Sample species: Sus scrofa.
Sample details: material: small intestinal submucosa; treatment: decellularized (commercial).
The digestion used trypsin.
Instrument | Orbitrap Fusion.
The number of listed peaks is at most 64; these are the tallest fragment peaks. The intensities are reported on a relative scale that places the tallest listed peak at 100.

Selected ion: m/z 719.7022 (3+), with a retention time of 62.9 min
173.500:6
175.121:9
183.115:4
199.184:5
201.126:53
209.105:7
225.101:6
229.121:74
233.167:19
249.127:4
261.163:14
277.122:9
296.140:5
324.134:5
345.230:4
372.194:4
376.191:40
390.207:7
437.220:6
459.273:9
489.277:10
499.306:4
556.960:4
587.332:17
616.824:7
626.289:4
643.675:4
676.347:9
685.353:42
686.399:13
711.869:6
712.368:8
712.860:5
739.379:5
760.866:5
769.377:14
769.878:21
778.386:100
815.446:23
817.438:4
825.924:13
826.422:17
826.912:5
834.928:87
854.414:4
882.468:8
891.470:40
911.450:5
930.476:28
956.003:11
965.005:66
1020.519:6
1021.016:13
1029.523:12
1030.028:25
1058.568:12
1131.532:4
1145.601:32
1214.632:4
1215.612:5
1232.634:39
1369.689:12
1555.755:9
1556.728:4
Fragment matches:
175.121 → y1
345.230 → y3
459.273 → y4
587.332 → y5
686.399 → y6
815.446 → y7
930.476 → y8
1058.568 → y9
1145.601 → y10
1232.634 → y11
616.824 → y11++
1369.689 → y12
685.353 → y12++
1555.755 → y14
778.386 → y14++
834.928 → y15++
891.470 → y16++
965.005 → y17++
643.675 → y17+++
1029.523 → y18++
229.121 → b2
376.191 → b3
489.277 → b4
1214.632 → y11-H2O
1215.612 → y11-NH3
676.347 → y12-H2O++
711.869 → y13-H2O++
769.377 → y14-H2O++
769.878 → y14-NH3++
825.924 → y15-H2O++
826.422 → y15-NH3++
882.468 → y16-H2O++
956.003 → y17-H2O++
1020.519 → y18-H2O++
1021.016 → y18-NH3++
201.126 → a2
209.105 → int. AH
225.101 → int. HS
233.167 → int. FL-CO
249.127 → int. EF-CO
261.163 → int. FL
277.122 → int. EF
296.140 → int. AHS
324.134 → int. N(+0.98)AH
372.194 → int. EFL-H2O
390.207 → int. EFL
437.220 → int. LN(+0.98)AH
712.368 → y13-H2O++ iso1
1030.028 → y18++ iso1
Top candidate: VEFLLN(+0.98)AHSSKDEVQNAVR
ID confidence: very likely
Also possible: none close
Modifications: deamidation on N6
Formula: C93H149N27O32
Precursor mass error: -0.7 ppm
Intensity explained: 93%
Bond coverage: 16 of 18
Neutral mass: 2156.085 Da
Stretches of unproven order: N6-A7, A17-V18